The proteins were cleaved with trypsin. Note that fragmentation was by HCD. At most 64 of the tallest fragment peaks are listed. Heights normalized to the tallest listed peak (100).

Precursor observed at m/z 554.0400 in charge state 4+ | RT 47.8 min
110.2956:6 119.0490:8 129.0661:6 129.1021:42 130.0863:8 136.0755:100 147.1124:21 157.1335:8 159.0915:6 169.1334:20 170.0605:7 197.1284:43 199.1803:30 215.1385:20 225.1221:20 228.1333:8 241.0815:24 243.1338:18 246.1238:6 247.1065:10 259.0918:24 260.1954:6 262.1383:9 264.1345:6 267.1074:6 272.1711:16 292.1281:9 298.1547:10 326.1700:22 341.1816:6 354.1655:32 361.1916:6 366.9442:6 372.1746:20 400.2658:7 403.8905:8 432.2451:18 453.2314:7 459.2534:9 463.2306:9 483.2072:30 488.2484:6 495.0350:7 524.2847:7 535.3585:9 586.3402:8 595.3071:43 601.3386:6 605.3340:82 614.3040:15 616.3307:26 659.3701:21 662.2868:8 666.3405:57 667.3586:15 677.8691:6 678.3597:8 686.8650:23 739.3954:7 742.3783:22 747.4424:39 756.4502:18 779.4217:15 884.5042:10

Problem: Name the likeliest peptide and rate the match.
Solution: ELQ[Deamidated]ELVQYPVEHPDKFLK
Probability: 98%

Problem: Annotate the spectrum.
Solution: 129.1021 is y_1-H2O, 130.0863 is y_1-NH3, 136.0755 is Y immonium, 147.1124 is y_1, 169.1334 is int. PV-CO, 197.1284 is int. PV, 215.1385 is a_2, 225.1221 is b_2-H2O, 228.1333 is int. VQ, 241.0815 is int. Q[Deamidated]E-H2O, 243.1338 is b_2, 259.0918 is int. Q[Deamidated]E, 260.1954 is y_2, 264.1345 is int. QY-CO, 267.1074 is int. EH, 292.1281 is int. QY, 326.1700 is int. PVE, 341.1816 is int. PDK, 354.1655 is b_3-H2O, 372.1746 is b_3, 403.8905 is y_10+++, 463.2306 is int. PVEH, 483.2072 is b_4-H2O, 488.2484 is int. VQYP, 535.3585 is y_4, 605.3340 is y_10++, 614.3040 is b_5, 677.8691 is y_11-H2O++, 678.3597 is y_11-NH3++, 686.8650 is y_11++, 742.3783 is y_12-NH3++, 747.4424 is y_6, 884.5042 is y_7